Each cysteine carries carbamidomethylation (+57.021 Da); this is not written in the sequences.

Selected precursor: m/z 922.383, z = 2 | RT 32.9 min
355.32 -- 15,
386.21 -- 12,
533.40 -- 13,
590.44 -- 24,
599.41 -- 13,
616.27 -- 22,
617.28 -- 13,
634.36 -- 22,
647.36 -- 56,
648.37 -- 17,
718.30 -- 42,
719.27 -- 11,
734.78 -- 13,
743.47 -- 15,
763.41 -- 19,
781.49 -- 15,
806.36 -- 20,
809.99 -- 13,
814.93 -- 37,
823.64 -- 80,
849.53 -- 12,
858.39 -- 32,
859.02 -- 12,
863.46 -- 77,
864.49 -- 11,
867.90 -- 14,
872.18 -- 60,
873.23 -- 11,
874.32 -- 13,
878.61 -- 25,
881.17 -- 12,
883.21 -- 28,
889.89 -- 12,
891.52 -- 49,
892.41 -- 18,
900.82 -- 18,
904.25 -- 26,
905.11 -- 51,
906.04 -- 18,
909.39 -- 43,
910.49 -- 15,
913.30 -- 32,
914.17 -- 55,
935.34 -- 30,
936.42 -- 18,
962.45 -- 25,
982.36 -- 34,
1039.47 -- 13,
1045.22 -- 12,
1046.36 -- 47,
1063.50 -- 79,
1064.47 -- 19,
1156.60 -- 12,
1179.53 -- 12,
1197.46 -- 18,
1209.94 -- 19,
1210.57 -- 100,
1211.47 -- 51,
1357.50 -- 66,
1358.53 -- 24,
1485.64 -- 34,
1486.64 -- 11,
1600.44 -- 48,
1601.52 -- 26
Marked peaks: y4 533.40 | y5 590.44 | y6 647.36 | y7 718.30 | y9 935.34 | y10 1063.50 | y11 1210.57 | y12 1357.50 | y13 1485.64 | y13(2+) 743.47 | y14(2+) 823.64 | y15(2+) 872.18 | b5 634.36 | b6 781.49 | b7 909.39 | b10 1197.46 | b14 1600.44 | b5-H2O 616.27 | b6-H2O 763.41 | b7-H2O 891.52 | b10-H2O 1179.53 | precursor-H2O(2+) 913.30 | y6 M+1 648.37 | y7 M+1 719.27 | b7 M+1 910.49 | y9 M+1 936.42 | y10 M+1 1064.47 | y11 M+1 1211.47 | y12 M+1 1358.53 | y13 M+1 1486.64 | b14 M+1 1601.52
Leading candidate: TPCQFFQGCAGGCEPK
Conf.: 99%
Modifications: only the fixed ones; Formula: C77H114N22O25S3; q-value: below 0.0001; Neutral mass: 1842.751 Da

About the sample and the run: The sample under study is from Verticillium longisporum. Sample details: strain: Vl43; material: culture supernatant (exoproteome); medium: simulated xylem medium; time: 4 days in test medium after 4 days pre-culture. The protein sample was treated with trypsin for digestion. The measurements used LTQ Orbitrap Velos as the mass spectrometer and CID for fragmentation. Fragment tolerance: 0.5 m/z.